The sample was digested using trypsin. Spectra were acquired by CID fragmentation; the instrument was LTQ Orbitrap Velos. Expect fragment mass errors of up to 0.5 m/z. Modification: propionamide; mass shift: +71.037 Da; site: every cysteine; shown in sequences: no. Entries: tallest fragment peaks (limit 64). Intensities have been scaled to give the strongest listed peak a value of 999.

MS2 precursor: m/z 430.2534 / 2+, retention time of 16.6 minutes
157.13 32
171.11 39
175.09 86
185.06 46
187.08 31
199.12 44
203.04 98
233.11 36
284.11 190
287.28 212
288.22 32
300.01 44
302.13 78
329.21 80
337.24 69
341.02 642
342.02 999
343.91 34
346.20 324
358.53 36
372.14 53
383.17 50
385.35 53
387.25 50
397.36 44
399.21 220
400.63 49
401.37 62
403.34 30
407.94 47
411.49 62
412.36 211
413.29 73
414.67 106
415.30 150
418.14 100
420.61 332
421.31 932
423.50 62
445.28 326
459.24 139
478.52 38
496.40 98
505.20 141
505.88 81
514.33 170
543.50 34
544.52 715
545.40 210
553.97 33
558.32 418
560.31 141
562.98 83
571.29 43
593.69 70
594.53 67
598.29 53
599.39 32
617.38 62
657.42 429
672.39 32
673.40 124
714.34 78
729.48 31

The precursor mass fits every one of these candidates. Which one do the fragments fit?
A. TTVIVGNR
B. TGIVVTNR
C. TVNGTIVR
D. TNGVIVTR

Pick A, TTVIVGNR.

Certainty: high
Peaks accounted for:
y1-H2O: 157.13
y1 or a2: 175.09
b2-H2O: 185.06
b2: 203.04
b3-H2O: 284.11
b3: 302.13
y3: 346.20
a4: 387.25
b4: 415.30
prec-H2O^2: 421.31
y4: 445.28
b5-H2O: 496.40
b5: 514.33
y5: 558.32
b6: 571.29
y6: 657.42